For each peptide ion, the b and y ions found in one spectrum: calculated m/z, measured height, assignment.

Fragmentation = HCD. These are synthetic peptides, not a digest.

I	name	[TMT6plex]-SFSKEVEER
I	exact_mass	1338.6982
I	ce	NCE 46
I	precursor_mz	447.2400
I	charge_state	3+
# mz;norm. int.;assignment
175.119;79;y1
304.162;59;y2
317.202;100;b1
404.724;4;b5 2+
433.204;21;y3
464.271;44;b2
532.273;27;y4
551.303;18;b3
661.315;16;y5
679.398;6;b4

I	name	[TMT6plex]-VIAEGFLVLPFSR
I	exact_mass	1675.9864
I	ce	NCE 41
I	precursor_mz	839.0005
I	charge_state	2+
# mz;norm. int.;assignment
175.119;43;y1
262.151;9;y2
329.239;100;b1
409.219;3;y3
442.323;45;b2
506.272;36;y4
513.360;22;b3
619.356;13;y5
642.402;16;b4
699.424;28;b5
718.425;9;y6
831.509;5;y7
846.492;32;b6
959.576;17;b7
1035.599;10;y9
1058.645;8;b8
1164.641;4;y10
1171.729;3;b9
1235.678;4;y11
1348.762;4;y12

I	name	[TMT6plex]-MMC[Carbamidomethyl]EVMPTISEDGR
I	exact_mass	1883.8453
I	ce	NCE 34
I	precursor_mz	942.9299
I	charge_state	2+
# mz;norm. int.;assignment
175.119;14;y1
232.140;100;y2
347.167;17;y3
361.211;31;b1
492.251;17;b2
563.242;10;y5
652.282;10;b3
781.324;34;b4
874.427;31;y8
880.393;45;b5
1005.467;17;y9
1011.433;48;b6
1104.535;14;y10
1209.534;7;b8
1233.578;7;y11
1322.618;3;b9
1393.609;10;y12
1524.649;14;y13
1653.719;7;b12

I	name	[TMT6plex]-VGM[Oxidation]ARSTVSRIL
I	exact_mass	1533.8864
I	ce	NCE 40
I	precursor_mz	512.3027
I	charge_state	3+
# mz;norm. int.;assignment
132.102;39;y1
245.186;17;y2
329.239;39;b1
380.720;17;b5 2+
386.260;78;b2
401.287;13;y3
466.288;13;y8 2+
474.760;17;b7 2+
488.319;96;y4
501.806;96;y9 2+
524.295;26;b8 2+
533.295;39;b3
567.811;22;b9 2+
587.388;100;y5
603.835;9;y11 2+
604.333;9;b4
688.435;70;y6
775.467;91;y7

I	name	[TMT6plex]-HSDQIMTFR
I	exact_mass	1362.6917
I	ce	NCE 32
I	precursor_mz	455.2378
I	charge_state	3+
# mz;norm. int.;assignment
175.119;78;y1
184.118;56;b1 2+
227.634;25;b2 2+
285.148;100;b3 2+
322.187;23;y2
349.177;34;b4 2+
367.229;92;b1
423.235;66;y3
454.261;22;b2

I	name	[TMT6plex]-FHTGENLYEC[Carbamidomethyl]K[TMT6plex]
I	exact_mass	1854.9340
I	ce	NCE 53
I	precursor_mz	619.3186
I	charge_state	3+
# mz;norm. int.;assignment
257.652;41;b2 2+
308.176;20;b3 2+
336.687;19;b4 2+
376.276;27;y1
377.239;100;b1
401.208;11;b5 2+
458.230;3;b6 2+
514.298;48;b2
536.306;19;y2
615.345;5;b3
665.349;9;y3
672.367;5;b4
801.409;4;b5
828.412;2;y4
915.452;2;b6

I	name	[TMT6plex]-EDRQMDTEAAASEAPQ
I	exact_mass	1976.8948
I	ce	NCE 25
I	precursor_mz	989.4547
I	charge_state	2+
# mz;norm. int.;assignment
147.076;4;y1
244.129;78;y2
315.166;12;y3
359.213;3;b1
474.240;6;b2
531.241;2;y5
602.278;2;y6
617.782;2;b8 2+
630.341;1;b3
653.301;2;b9 2+
688.819;6;b10 2+
724.338;10;b11 2+
744.352;1;y8
767.854;8;b12 2+
832.375;41;b13 2+
867.894;100;b14 2+
889.440;2;b5
916.420;7;b15 2+
974.443;3;y10
1004.467;12;b6
1234.557;3;b8
1305.594;2;b9
1376.631;4;b10
1447.668;4;b11
1504.670;2;y14
1534.701;1;b12
1663.743;5;b13
1734.780;13;b14

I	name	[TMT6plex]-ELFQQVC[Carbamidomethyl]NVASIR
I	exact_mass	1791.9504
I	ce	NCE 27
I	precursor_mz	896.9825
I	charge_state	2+
# mz;norm. int.;assignment
175.119;64;y1
288.203;9;y2
359.213;100;b1
375.235;19;y3
446.272;25;y4
472.297;72;b2
545.341;7;y5
619.365;52;b3
659.383;13;y6
747.424;33;b4
819.414;35;y7
875.482;41;b5
918.483;24;y8
974.551;25;b6
1046.541;18;y9
1134.582;7;b7
1174.600;22;y10
1248.624;6;b8
1321.668;22;y11
1347.693;10;b9
1418.730;8;b10
1434.752;20;y12
1505.762;3;b11

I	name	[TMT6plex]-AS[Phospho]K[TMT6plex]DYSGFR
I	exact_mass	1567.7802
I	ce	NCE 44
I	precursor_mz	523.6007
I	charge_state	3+
# mz;norm. int.;assignment
175.119;100;y1
301.207;25;b1
322.187;6;y2
379.209;14;y3
413.235;1;b3 2+
466.241;17;y4
470.749;11;b4 2+
551.298;7;y7 2+
629.304;80;y5
744.331;7;y6
1103.554;1;b5

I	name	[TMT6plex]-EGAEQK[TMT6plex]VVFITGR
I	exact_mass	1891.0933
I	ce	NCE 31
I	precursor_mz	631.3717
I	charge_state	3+
# mz;norm. int.;assignment
175.119;51;y1
232.140;7;y2
333.188;8;y3
359.213;28;b1
416.234;3;b2
446.272;7;y4
487.271;10;b3
551.319;46;b6 2+
574.871;12;y8 2+
593.341;26;y5
600.853;74;b7 2+
616.314;33;b4
638.901;65;y9 2+
650.387;100;b8 2+
692.409;28;y6
703.422;10;y10 2+
723.922;79;b9 2+
738.940;7;y11 2+
744.373;7;b5
767.451;72;y12 2+
780.464;67;b10 2+
791.477;22;y7
830.987;33;b11 2+
859.498;51;b12 2+

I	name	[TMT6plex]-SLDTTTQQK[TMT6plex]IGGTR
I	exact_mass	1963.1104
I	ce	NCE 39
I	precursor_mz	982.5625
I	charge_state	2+
# mz;norm. int.;assignment
175.119;24;y1
317.202;50;b1
333.188;5;y3
390.210;26;y4
430.286;24;b2
503.294;13;y5
545.313;100;b3
558.838;4;y8 2+
609.362;4;y9 2+
646.361;14;b4
659.886;4;y10 2+
710.409;51;y11 2+
731.419;22;b9 2+
747.409;10;b5
767.923;7;y12 2+
787.961;15;b10 2+
816.472;6;b11 2+
824.465;5;y13 2+
848.456;4;b6
860.552;7;y6
895.507;11;b13 2+
976.515;7;b7
988.610;9;y7
1104.573;5;b8
1116.669;8;y8
1217.716;11;y9
1318.764;10;y10
1419.812;30;y11
1461.831;4;b9
1534.839;5;y12
1790.006;5;b13

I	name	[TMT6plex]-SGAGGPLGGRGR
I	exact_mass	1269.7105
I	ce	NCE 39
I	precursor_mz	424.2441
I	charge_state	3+
# mz;norm. int.;assignment
175.119;10;y1
223.135;2;y4 2+
232.140;5;y2
317.202;4;b1
356.714;8;y7 2+
374.224;8;b2
385.224;6;y8 2+
413.735;6;y9 2+
445.263;15;y4
449.254;4;y10 2+
477.765;11;y11 2+
502.284;30;y5
520.296;2;b10 2+
559.304;100;b5
615.369;4;y6
769.443;2;y8
826.464;2;y9